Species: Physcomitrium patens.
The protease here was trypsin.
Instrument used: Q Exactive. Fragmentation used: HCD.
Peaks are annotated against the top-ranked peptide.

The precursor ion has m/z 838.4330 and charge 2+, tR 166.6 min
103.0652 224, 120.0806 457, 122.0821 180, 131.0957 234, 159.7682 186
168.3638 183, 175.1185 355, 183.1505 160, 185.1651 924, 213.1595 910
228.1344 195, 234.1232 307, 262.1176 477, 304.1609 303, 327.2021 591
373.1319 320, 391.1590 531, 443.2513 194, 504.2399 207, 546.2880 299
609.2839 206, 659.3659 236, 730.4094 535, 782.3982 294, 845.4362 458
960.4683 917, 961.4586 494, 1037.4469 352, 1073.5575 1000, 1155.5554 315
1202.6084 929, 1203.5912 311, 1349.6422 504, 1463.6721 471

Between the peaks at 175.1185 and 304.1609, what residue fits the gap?
The gap comes to 129.0424. The residue that fits is glutamate (E), residue mass 129.0426.

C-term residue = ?
Residue: arginine (R).

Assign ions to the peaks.
175.1185 → y1
304.1609 → y2
546.2880 → y4
659.3659 → y5
730.4094 → y6
845.4362 → y7
960.4683 → y8
213.1595 → b2
327.2021 → b3
185.1651 → a2
228.1344 → int. LN
234.1232 → int. NF-CO
262.1176 → int. NF
391.1590 → int. NFE
120.0806 → imm F

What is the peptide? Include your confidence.
VLNFEIDDAILEER
Match confidence: very strong
Could also be: none in contention